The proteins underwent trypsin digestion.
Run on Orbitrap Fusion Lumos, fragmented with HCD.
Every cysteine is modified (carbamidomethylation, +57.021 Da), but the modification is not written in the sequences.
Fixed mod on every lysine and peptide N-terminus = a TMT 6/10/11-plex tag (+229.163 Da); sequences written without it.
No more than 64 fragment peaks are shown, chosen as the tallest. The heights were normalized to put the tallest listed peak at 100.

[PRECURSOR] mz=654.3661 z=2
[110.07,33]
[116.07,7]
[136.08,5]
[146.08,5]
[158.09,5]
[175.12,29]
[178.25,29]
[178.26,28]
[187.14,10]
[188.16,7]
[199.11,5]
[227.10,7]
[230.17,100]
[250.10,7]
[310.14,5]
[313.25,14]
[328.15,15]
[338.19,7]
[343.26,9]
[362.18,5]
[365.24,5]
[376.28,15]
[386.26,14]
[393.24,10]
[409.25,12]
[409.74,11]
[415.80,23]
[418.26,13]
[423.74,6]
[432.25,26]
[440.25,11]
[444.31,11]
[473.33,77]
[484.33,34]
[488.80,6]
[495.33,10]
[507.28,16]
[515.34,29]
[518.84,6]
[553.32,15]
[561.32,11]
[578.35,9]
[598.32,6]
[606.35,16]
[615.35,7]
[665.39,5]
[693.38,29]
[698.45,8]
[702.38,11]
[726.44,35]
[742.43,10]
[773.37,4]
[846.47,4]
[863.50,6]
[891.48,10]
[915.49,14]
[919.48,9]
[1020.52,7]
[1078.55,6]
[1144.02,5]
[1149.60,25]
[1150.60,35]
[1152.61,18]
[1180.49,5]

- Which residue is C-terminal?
  Arginine, i.e. R.

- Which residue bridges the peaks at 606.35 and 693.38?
  The residue matching the gap of 87.03 is serine (S), residue mass 87.03.

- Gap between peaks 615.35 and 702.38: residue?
  Spacing 87.03 -> serine (S), residue mass 87.03.

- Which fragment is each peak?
  175.12 y1 +R | 615.35 y5 | 702.38 y6 +S | 915.49 y8 +NV | 393.24 b1 +Y | 507.28 b2 +N | 606.35 b3 +V | 693.38 b4 +S | 919.48 b6 +PE | 1020.52 b7 +T | 158.09 y1-NH3 | 598.32 y5-NH3 | 365.24 a1 | 578.35 a3 | 665.39 a4 | 891.48 a6 | 136.08 imm. Y | 230.17 tag ion

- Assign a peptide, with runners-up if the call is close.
  1. YNVSPETIR [0.99]

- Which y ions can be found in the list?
  y1, y5, y6 and y8.

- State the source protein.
  Transcriptional regulator, GntR family (Dhaf_1338, B8G276), residues 39 to 47.

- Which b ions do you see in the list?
  b1, b2, b3, b4, b6 and b7.

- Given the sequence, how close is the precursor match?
  The error is +7.1 ppm relative to the theoretical m/z of 654.3615.